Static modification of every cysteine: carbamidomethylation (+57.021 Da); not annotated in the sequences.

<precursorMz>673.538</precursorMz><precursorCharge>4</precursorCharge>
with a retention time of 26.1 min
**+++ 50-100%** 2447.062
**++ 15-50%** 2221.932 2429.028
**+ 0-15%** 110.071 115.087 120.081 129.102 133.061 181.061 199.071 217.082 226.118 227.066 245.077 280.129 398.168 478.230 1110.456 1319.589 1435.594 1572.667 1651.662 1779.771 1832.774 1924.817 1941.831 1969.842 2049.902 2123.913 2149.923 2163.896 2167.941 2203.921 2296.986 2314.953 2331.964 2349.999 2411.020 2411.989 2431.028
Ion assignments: 133.061 y1 | 280.129 y2 | 478.230 y4 | 1110.456 y9 | 1435.594 y12 | 1651.662 y14 | 1779.771 y15 | 2049.902 y18 | 2221.932 y20 | 2349.999 y21 | 2447.062 y22 | 245.077 b2 | 2411.989 b22 | 2203.921 y20-18 | 2331.964 y21-18 | 2429.028 y22-18 | 227.066 b2-18 | 217.082 a2 | 226.118 internal PQ | 398.168 internal DPQG | 110.071 Imm-H | 120.081 Imm-F
Peptide matches:
1) EDPQGDAAQKTDTSHHDQDHPTFN 0.90
Modified residues: none
Chemical formula: C110H159N35O45
Calculated mass: 2690.1229 Da
Intensity explained: 79%
Bond coverage: 11 of 23
Residues the ladder does not order: E1-D2, G5-D6, A7-Q9, T11-D12, T13-H15, H16-H20, P21-T22

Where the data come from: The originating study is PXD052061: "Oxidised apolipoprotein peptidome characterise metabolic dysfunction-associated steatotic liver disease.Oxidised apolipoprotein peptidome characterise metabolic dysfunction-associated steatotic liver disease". Source organism: Homo sapiens. Recorded for this sample: material: serum. No protease digestion was performed before the peptides were measured. The data come from Q Exactive.